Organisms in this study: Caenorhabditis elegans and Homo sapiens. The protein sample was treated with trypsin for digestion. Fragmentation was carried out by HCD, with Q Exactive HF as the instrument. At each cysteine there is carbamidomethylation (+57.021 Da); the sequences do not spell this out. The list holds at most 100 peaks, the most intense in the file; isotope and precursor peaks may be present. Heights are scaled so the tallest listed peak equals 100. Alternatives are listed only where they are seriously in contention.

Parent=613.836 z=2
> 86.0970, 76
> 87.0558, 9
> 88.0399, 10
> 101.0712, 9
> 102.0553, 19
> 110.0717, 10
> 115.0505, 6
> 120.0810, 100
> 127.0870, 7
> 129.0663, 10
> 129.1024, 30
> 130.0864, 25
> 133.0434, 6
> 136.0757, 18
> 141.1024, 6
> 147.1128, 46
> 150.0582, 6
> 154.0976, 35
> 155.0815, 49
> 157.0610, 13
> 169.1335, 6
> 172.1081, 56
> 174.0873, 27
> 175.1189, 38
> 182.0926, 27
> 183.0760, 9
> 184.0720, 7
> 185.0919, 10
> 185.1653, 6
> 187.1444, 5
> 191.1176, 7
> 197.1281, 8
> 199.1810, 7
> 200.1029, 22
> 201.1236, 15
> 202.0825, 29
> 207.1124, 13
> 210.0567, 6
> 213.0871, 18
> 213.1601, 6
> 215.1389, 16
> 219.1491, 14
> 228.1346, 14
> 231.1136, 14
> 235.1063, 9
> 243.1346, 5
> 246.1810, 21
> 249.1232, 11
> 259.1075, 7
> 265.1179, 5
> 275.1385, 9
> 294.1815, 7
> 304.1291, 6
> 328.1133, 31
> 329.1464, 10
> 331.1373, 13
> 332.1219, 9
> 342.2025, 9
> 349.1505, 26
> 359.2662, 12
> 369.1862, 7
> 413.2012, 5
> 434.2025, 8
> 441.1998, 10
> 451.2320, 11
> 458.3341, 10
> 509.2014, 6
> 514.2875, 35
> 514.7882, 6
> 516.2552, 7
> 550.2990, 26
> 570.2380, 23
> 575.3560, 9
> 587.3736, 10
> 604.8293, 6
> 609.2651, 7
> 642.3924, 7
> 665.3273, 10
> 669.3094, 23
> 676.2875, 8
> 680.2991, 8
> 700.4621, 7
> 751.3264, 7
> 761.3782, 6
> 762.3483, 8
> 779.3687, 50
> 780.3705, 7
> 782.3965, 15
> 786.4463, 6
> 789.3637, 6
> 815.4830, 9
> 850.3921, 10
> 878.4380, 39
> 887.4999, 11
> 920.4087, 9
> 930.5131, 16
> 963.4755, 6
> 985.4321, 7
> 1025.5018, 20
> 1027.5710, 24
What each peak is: 147.1128 is y1; 246.1810 is y2; 359.2662 is y3; 458.3341 is y4; 587.3736 is y5; 700.4621 is y6; 815.4830 is y7; 930.5131 is y8; 1027.5710 is y9; 514.2875 is y9++; 200.1029 is b2; 129.1024 is y1-H2O; 130.0864 is y1-NH3; 182.0926 is b2-H2O; 183.0760 is b2-NH3; 509.2014 is b5-H2O; 751.3264 is b7-H2O; 850.3921 is b8-H2O; 963.4755 is b9-H2O; 101.0712 is a1; 172.1081 is a2; 604.8293 is precursor-H2O++; 328.1133 is internal-PDD; 342.2025 is internal-LEV; 441.1998 is internal-PDDL; 570.2380 is internal-PDDLE; 669.3094 is internal-PDDLEV; 86.0970 is Imm-L/I; 88.0399 is Imm-D; 102.0553 is Imm-E; 514.7882 is y9++ 13C
Call: QAPDDLEVLVK
Confidence: 99%
Chemical formula: C54H91N13O19; Monoisotopic mass: 1225.6554 Da; Explained intensity: 39%; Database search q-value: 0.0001; From protein: Calponin-homology (CH) domain-containing protein (fln-1, U4PBJ9); Residues whose order the peaks leave open: Q1-A2